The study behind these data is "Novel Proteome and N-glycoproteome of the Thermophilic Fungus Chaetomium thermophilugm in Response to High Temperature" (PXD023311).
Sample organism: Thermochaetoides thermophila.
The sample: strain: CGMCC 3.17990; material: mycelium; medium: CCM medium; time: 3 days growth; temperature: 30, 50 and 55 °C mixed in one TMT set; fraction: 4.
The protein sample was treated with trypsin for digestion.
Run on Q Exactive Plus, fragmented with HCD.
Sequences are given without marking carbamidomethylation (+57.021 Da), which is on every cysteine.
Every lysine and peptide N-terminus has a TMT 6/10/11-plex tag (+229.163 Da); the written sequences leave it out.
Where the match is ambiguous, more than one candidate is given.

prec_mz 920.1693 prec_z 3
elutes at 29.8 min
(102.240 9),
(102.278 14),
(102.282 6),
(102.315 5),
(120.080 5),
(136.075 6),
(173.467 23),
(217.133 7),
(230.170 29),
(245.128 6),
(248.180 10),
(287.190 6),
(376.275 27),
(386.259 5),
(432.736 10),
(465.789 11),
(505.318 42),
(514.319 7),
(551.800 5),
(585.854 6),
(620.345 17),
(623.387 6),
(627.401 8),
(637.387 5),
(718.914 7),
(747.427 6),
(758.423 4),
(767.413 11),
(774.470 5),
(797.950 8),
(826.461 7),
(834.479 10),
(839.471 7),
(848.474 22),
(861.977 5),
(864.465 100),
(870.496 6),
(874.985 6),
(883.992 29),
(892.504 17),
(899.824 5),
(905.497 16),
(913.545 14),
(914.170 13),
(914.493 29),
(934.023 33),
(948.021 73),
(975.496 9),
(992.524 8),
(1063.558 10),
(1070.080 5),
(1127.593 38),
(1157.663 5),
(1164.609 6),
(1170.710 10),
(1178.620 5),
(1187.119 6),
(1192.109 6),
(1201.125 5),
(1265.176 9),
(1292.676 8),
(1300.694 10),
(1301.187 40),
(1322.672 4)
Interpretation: GVQIFRPFVYGTTAQPFDEK [0.99]
Modifications: only the fixed ones
Calculated monoisotopic mass: 2757.4896 Da
Share of listed intensity explained: 70%
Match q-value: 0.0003
Protein's organism: Chaetomium thermophilum
Precursor neutral mass: 2757.486 Da
Fragment ions: {"120.080": "imm F", "136.075": "imm Y", "217.133": "int. PF-CO", "230.170": "tag ion", "245.128": "int. PF", "287.190": "b1", "376.275": "y1", "386.259": "b2", "432.736": "y5^2+", "465.789": "b6^2+", "505.318": "y2", "514.319": "b3", "620.345": "y3", "627.401": "b4", "637.387": "b9^2+", "718.914": "b10^2+", "747.427": "b11^2+", "767.413": "y4", "774.470": "b5", "797.950": "b12^2+", "839.471": "b13-H2O^2+", "848.474": "b13^2+", "864.465": "y5", "874.985": "b14-H2O^2+", "883.992": "b14^2+", "913.545": "b6-NH3", "914.170": "parent-H2O^3+", "914.493": "parent-NH3^3+", "948.021": "b15^2+", "975.496": "y6-NH3", "992.524": "y6", "1063.558": "y7", "1070.080": "b17^2+", "1127.593": "b18^2+", "1157.663": "b8-NH3", "1164.609": "y8", "1178.620": "y18-NH3^2+", "1187.119": "y18^2+", "1192.109": "b19^2+", "1322.672": "y10"}